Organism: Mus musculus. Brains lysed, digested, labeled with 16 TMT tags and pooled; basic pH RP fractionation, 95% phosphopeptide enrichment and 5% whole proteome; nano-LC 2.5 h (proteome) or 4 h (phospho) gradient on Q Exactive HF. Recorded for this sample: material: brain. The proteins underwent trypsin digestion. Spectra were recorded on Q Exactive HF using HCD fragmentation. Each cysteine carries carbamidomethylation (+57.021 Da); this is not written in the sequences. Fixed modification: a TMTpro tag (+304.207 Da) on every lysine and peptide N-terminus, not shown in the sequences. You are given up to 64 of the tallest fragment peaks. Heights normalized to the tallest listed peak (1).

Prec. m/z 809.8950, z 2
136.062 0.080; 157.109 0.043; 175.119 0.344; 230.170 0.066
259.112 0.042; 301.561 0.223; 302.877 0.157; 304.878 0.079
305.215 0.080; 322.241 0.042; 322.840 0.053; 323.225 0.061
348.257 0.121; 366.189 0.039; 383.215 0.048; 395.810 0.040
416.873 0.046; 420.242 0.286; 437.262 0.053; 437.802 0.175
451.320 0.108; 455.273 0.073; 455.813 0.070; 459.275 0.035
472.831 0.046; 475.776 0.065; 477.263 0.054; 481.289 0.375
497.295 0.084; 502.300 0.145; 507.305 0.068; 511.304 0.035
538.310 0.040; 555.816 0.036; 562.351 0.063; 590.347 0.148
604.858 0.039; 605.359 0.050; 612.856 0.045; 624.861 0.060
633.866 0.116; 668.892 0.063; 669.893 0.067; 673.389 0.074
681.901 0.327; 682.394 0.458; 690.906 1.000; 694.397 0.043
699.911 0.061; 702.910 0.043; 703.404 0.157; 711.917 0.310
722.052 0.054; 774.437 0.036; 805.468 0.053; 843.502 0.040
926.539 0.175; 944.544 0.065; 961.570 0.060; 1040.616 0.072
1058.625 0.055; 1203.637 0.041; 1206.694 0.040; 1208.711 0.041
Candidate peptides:
1. DGLPRT(+79.97)PS(+79.97)RR: very high, 99%
PTMs: phosphorylation on T6 and phosphorylation on S8 | Monoisotopic mass: 1617.7714 Da | Intensity explained: 18% | Cleavages seen: 5 of 9 | Protein match: Serine/arginine repetitive matrix protein 2 (Srrm2, Q8BTI8) | Protein positions: 1385-1394 | Observed mass: 1617.775 Da | Residues the ladder does not order: P4-R5, T6-R9
Marked peaks: {"175.12": "y1", "420.24": "b1", "477.26": "b2", "590.35": "b3", "843.50": "b5", "157.11": "y1-H2O", "497.30": "y4-H3PO4", "926.54": "b6-H3PO4", "562.35": "a3", "305.22": "cleaved tag"}